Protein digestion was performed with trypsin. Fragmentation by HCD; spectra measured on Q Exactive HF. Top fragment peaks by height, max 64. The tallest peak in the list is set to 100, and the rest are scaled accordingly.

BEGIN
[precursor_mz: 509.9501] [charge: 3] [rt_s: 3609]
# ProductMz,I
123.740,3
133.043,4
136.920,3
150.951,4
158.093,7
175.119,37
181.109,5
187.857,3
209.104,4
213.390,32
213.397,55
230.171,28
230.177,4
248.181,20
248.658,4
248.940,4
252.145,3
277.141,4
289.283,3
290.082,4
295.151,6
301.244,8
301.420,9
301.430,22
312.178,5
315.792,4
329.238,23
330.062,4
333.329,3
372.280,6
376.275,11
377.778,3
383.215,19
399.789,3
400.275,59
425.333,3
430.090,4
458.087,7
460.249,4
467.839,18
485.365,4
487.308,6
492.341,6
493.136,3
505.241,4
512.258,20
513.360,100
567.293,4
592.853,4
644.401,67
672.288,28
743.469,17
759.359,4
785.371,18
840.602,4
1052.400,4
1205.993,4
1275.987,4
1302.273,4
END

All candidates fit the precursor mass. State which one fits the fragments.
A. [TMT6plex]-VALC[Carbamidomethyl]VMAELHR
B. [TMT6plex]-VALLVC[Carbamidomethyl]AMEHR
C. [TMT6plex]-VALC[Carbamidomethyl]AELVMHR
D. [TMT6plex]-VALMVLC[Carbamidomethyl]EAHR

The answer is D. Ion matches (b and y): 5 for A, 5 for B, 5 for C and 11 for D.

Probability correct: 99%
Explained peaks: 513.360: b3, 644.401: b4, 400.275: b2, 175.119: y1, 230.171: tag ion, 672.288: y5, 329.238: b1, 512.258: y4, 383.215: y3, 785.371: y6, 743.469: b5, 301.244: a1, 158.093: y1-17, 295.151: y2-17, 372.280: a2, 312.178: y2, 181.109: int. AH-28, 485.365: a3, 133.043: imm. C(cam), 290.082: int. C[Carbamidomethyl]E, 209.104: int. AH